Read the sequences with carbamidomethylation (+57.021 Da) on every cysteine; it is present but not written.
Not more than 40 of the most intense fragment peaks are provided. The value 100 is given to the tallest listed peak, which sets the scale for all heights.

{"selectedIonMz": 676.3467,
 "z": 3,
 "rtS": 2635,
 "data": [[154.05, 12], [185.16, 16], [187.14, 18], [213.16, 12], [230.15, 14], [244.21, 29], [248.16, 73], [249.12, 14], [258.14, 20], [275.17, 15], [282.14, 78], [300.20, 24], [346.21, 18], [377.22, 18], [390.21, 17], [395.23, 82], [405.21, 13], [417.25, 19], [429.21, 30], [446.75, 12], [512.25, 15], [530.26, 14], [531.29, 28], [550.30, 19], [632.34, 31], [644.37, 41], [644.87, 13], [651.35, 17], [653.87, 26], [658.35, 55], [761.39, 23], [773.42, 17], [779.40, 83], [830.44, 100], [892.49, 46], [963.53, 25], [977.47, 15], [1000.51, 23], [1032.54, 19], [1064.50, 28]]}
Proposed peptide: IVEHATQLASM[Oxidation]GELNAAQK
Match confidence: 0.99
Next best: none in contention
Modified residues: oxidation on M11
Molecular formula: C85H143N25O30S
Mass error: +1.4 ppm
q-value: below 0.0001
Protein: WD domain containing protein (EHI_103410, A0A8U0WQ03)
Residues: 661-679
Protein's organism: Entamoeba histolytica
Observed mass: 2026.018 Da
Residues whose order the peaks leave open: I1-V2, E3-A5, Q18-K19
Annotated peaks: 185.16 is a2, 213.16 is b2, 258.14 is y2-NH3, 275.17 is y2, 346.21 is y3, 390.21 is b7 2+, 417.25 is y4, 446.75 is b8 2+, 531.29 is y5, 550.30 is b5, 644.37 is y6, 651.35 is b6, 761.39 is b7-H2O, 773.42 is y7, 779.40 is b7, 830.44 is y8, 892.49 is b8, 963.53 is b9, 977.47 is y9, 1000.51 is y10-CH4SO, 1032.54 is b10-H2O, 1064.50 is y10

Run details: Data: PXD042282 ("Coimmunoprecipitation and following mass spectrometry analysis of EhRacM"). The analysed material came from Entamoeba histolytica HM-1:IMSS. Sample conditions: strain: HM-1:IMSS; material: trophozoites; genotype: empty vector (pEhEx-HA mock); treatment: DSP crosslinking; medium: BIS medium; extract: anti-HA co-immunoprecipitation eluate. Peptides were generated by digestion with trypsin. The mass spectrometer was Orbitrap Fusion Lumos.